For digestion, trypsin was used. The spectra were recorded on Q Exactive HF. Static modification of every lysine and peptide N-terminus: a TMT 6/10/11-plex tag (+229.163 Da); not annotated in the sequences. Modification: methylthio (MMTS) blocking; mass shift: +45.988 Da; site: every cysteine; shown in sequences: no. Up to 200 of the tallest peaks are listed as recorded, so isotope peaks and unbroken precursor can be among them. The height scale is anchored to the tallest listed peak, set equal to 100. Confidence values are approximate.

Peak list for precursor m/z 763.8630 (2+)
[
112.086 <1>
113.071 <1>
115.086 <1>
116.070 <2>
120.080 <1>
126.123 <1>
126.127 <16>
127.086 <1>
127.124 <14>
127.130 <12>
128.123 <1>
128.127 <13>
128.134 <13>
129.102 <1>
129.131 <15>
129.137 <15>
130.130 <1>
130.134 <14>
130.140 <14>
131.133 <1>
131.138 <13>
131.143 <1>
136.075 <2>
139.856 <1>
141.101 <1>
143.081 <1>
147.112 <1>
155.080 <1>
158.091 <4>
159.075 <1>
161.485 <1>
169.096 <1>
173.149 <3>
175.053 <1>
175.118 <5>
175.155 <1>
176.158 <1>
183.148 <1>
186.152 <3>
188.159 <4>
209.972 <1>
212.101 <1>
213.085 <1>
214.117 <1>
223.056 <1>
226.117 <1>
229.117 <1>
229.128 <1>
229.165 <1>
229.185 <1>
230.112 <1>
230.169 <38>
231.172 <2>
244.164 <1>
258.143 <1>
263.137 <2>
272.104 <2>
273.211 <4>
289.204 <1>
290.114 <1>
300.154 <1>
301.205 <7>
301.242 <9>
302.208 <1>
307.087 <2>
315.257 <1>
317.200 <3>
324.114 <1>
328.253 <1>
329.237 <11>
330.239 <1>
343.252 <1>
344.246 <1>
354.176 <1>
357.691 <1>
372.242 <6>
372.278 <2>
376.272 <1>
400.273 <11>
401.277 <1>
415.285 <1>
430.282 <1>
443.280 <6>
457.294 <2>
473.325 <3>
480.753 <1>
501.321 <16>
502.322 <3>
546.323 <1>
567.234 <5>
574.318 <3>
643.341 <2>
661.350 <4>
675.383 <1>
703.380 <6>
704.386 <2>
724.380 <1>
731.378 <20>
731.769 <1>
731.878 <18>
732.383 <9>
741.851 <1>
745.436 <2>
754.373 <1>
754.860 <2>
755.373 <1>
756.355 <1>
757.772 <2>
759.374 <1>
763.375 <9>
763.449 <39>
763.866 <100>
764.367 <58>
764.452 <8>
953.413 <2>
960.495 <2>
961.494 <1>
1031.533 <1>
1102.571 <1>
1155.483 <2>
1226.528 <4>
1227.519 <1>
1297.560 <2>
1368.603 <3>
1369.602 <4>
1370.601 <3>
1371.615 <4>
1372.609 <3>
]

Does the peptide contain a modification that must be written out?
No modifications to list.

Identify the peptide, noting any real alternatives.
1. AAAMSAVEAATCR - 99%

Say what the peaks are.
112.09 imm. R-NH3, 126.12 reporter ion, 126.13 reporter ion, 127.12 reporter ion, 127.13 reporter ion, 128.12 reporter ion, 128.13 reporter ion, 128.13 reporter ion, 129.13 reporter ion, 129.14 reporter ion, 130.13 reporter ion, 130.13 reporter ion, 130.14 reporter ion, 131.13 reporter ion, 131.14 reporter ion, 131.14 reporter ion, 158.09 y1-NH3, 175.12 y1, 230.17 whole tag, 231.17 whole tag M+1, 258.14 int SAV, 272.10 int AMS-H2O, 273.21 a1, 290.11 int AMS, 300.15 int AVE, 301.21 b1, 302.21 b1 M+1, 307.09 y2-NH3, 324.11 y2, 344.25 a2, 372.24 b2, 415.29 a3, 443.28 b3, 546.32 a4, 567.23 y5, 574.32 b4, 643.34 b5-H2O, 661.35 b5, 754.86 precursor-H2O(2+), 763.87 precursor(2+), 764.37 precursor(2+) M+1, 953.41 y9, 960.50 b8, 961.49 b8 M+1, 1031.53 b9, 1102.57 b10, 1155.48 y11, 1226.53 y12

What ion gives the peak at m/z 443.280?
Peak at m/z 443.280, assigned b3: the first 3 residues (AAA), charge 1+.

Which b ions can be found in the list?
b1, b2, b3, b4, b5, b8, b9 and b10.

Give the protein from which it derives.
Pyrroline-5-carboxylate reductase 3 (Pycr3, Q5PQJ6, Rattus norvegicus), residues 255 to 267.